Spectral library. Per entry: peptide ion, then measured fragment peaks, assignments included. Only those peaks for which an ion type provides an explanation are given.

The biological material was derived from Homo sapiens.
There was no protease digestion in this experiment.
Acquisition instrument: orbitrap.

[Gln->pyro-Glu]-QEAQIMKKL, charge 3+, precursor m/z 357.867
132.102 -- 0.261 (y1)
213.088 -- 0.450 (a2)
241.083 -- 0.331 (b2)
260.198 -- 1.000 (y2)
372.229 -- 0.439 (y6-NH3 2+)
388.293 -- 0.487 (y3)
519.334 -- 0.629 (y4)
632.419 -- 0.447 (y5)
Chance of being right: 99%

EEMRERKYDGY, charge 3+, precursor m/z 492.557
136.076 -- 1.000 (imm(Y))
182.082 -- 0.377 (y1)
231.098 -- 0.068 (a2)
239.103 -- 0.101 (y2)
480.242 -- 0.063 (b7 2+)
813.364 -- 0.092 (b6-H2O)
1104.530 -- 0.148 (b8-H2O)
1217.577 -- 0.101 (y9)
1219.554 -- 0.306 (b9-H2O)
1237.565 -- 0.541 (b9)
1266.592 -- 0.332 (a10)
1276.569 -- 0.250 (b10-H2O)
1294.587 -- 0.565 (b10)
1346.621 -- 0.119 (y10)
Chance of being right: 99%

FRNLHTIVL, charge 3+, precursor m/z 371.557
120.081 -- 0.109 (imm(F))
132.102 -- 0.291 (y1)
418.221 -- 0.059 (b3)
503.310 -- 0.103 (a4)
531.305 -- 0.185 (b4)
640.367 -- 1.000 (a5)
668.365 -- 0.743 (b5)
741.417 -- 0.210 (a6)
751.402 -- 0.905 (b6-H2O)
769.413 -- 0.692 (b6)
864.487 -- 0.033 (b7-H2O)
Chance of being right: 99%

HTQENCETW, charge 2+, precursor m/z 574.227
159.092 -- 0.689 (imm(W))
205.098 -- 1.000 (y1)
239.115 -- 0.435 (b2)
288.135 -- 0.087 (y2-H2O)
367.173 -- 0.103 (b3)
478.207 -- 0.096 (b4-H2O)
496.216 -- 0.303 (b4)
592.249 -- 0.107 (b5-H2O)
610.260 -- 0.317 (b5)
685.274 -- 0.157 (a6)
695.260 -- 0.143 (b6-H2O)
696.244 -- 0.097 (b6-NH3)
713.270 -- 0.536 (b6)
814.317 -- 0.208 (a7)
824.302 -- 0.149 (b7-H2O)
825.292 -- 0.107 (b7-NH3)
842.313 -- 0.414 (b7)
925.350 -- 0.201 (b8-H2O)
943.359 -- 0.086 (b8)
Chance of being right: 99%